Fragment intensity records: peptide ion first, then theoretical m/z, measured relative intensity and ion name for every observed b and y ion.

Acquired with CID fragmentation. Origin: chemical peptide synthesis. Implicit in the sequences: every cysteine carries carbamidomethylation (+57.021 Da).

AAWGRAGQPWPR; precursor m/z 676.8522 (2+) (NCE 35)
1081.533 100 = b10+
811.421 95 = y7+
555.304 94 = y4+
798.401 71 = b8+
740.384 50 = y6+
641.334 46 = y11++
613.320 46 = b6+
272.172 34 = y2+
542.283 29 = b5+
512.775 28 = y9++
1178.585 27 = b11+
541.270 20 = b10++
448.230 18 = b9++
670.342 17 = b7+
605.815 16 = y10++
386.182 14 = b4+
589.796 14 = b11++
458.251 12 = y3+
329.161 10 = b3+
895.453 9 = b9+
484.265 9 = y8++
967.522 8 = y8+
406.214 4 = y7++
1024.544 3 = y9+
683.362 2 = y5+
1210.623 2 = y10+
307.164 1 = b6++

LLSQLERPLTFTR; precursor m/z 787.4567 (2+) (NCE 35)
734.420 100 = y6+
445.764 42 = y7++
840.494 36 = b7+
1399.794 18 = b12+
890.521 17 = y7+
674.373 17 = y11++
1050.631 11 = b9+
1151.678 10 = b10+
524.283 9 = y4+
423.235 9 = y3+
1298.747 8 = b11+
566.827 6 = y9++
730.915 5 = y12++
684.393 5 = b6+
442.266 4 = b4+
510.285 4 = y8++
555.350 4 = b5+
630.857 3 = y10++
637.367 3 = y5+
276.167 3 = y2+
227.175 2 = b2+
700.401 2 = b12++
1019.563 2 = y8+
314.207 2 = b3+
1132.647 1 = y9+
937.547 1 = b8+
367.713 1 = y6++
576.343 1 = b10++
1347.738 1 = y11+
469.277 1 = b8++
1260.706 1 = y10+
420.751 1 = b7++

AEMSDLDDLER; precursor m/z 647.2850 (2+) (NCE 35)
547.245 100 = y9++
962.443 52 = y8+
760.384 43 = y6+
1093.483 38 = y9+
532.273 37 = y4+
875.411 34 = y7+
417.246 23 = y3+
534.186 18 = b5+
762.297 15 = b7+
611.766 13 = y10++
201.087 12 = b2+
1119.451 7 = b10+
419.159 7 = b4+
304.162 7 = y2+
877.324 7 = b8+
332.127 6 = b3+
990.408 5 = b9+
481.725 2 = y8++
438.209 2 = y7++
380.695 1 = y6++
324.153 1 = y5++

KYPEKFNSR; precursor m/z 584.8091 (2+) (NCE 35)
877.453 100 = y7+
520.762 100 = y8++
439.230 56 = y7++
523.262 13 = y4+
651.357 12 = y5+
292.166 12 = b2+
1040.516 7 = y8+
518.261 5 = b4+
994.499 3 = b8+
780.400 3 = y6+
376.194 2 = y3+
175.119 2 = y1+
397.216 2 = b6++
646.356 1 = b5+
262.135 1 = y4++
262.151 1 = y2+
907.467 1 = b7+
497.753 1 = b8++
454.237 1 = b7++
793.424 1 = b6+
389.218 1 = b3+